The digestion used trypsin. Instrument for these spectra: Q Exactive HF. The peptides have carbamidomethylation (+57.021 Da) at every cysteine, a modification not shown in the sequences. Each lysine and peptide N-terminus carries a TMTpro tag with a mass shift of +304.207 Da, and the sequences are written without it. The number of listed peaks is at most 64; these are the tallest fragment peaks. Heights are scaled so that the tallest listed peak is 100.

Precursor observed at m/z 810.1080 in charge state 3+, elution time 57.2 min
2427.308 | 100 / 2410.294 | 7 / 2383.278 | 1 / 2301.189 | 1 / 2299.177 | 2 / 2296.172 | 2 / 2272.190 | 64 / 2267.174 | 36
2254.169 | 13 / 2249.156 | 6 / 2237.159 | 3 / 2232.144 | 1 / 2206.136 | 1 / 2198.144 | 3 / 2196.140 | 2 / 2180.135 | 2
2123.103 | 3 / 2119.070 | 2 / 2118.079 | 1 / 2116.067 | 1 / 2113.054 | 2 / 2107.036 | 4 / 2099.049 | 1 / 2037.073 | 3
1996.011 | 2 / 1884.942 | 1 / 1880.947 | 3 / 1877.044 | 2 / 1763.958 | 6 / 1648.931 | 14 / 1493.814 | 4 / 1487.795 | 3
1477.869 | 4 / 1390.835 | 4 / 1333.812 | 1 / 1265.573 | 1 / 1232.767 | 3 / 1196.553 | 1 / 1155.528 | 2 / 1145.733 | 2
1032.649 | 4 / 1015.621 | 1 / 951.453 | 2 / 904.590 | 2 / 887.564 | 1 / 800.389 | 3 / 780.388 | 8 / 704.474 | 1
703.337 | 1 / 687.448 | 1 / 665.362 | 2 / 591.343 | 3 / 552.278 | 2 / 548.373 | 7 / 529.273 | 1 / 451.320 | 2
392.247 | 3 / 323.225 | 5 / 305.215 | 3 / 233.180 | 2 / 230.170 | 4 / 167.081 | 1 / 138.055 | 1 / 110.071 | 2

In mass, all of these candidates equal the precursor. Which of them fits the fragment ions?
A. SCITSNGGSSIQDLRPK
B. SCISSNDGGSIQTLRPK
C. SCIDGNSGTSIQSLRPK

Answer: C (SCIDGNSGTSIQSLRPK). Matched b and y ion counts: 10 for A, 10 for B and 21 for C.

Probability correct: 99%
Annotated peaks: 451.32 y1 | 548.37 y2 | 704.47 y3 | 904.59 y5 | 1032.65 y6 | 1145.73 y7 | 1232.77 y8 | 1333.81 y9 | 1390.84 y10 | 1477.87 y11 | 1648.93 y13 | 1763.96 y14 | 1877.04 y15 | 2037.07 y16 | 392.25 b1 | 552.28 b2 | 665.36 b3 | 780.39 b4 | 951.45 b6 | 1196.55 b9 | 1880.95 b15 | 687.45 y3-NH3 | 887.56 y5-NH3 | 1015.62 y6-NH3 | 1265.57 b10-H2O | 305.22 tag ion